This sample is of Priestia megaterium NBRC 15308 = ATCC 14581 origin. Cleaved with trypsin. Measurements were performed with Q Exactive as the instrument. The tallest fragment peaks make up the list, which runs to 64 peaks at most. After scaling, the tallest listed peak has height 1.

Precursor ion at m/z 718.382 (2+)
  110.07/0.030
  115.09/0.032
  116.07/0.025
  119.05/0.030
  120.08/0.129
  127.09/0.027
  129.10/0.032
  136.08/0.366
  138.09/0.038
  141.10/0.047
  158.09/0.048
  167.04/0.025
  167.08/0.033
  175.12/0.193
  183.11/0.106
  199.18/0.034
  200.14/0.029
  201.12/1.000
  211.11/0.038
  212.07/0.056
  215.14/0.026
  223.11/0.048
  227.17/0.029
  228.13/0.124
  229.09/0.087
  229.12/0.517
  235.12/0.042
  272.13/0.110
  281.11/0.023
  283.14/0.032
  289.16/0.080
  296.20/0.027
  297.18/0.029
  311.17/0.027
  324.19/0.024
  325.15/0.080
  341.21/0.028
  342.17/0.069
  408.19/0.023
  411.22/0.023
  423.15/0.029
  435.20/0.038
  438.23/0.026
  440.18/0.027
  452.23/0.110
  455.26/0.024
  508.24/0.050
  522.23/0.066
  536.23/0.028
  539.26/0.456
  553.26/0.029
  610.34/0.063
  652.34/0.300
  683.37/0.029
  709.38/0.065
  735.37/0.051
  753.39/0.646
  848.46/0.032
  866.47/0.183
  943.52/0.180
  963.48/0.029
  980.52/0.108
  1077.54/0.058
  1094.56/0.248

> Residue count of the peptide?
It contains 12 residues.

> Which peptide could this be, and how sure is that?
DLINNLTLSYNR
Conf.: 0.99

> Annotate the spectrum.
136.08 imm Y, 158.09 y_1-NH3, 175.12 y_1, 199.18 internal-LI-CO, 200.14 internal-IN-CO, 201.12 a_2, 211.11 b_2-H2O, 215.14 internal-LT, 227.17 internal-LI, 228.13 internal-IN, 229.09 internal-NN, 229.12 b_2, 272.13 y_2-NH3, 289.16 y_2, 324.19 b_3-H2O, 435.20 y_3-NH3, 438.23 b_4-H2O, 452.23 y_3, 455.26 internal-LINN, 522.23 y_4-NH3, 539.26 y_4, 553.26 b_5-NH3, 652.34 y_5, 683.37 b_6, 709.38 prec-H2O 2+, 753.39 y_6, 848.46 y_7-H2O, 866.47 y_7, 963.48 y_8-NH3, 980.52 y_8, 1094.56 y_9

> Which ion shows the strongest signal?
m/z 201.12 is due to a_2, that is, the first 2 residues (DL), charge 1+, minus CO.

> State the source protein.
ATP synthase gamma chain (atpG, A0A0B6ARG1), residues 253 to 264.

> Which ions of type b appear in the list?
b2 and b6.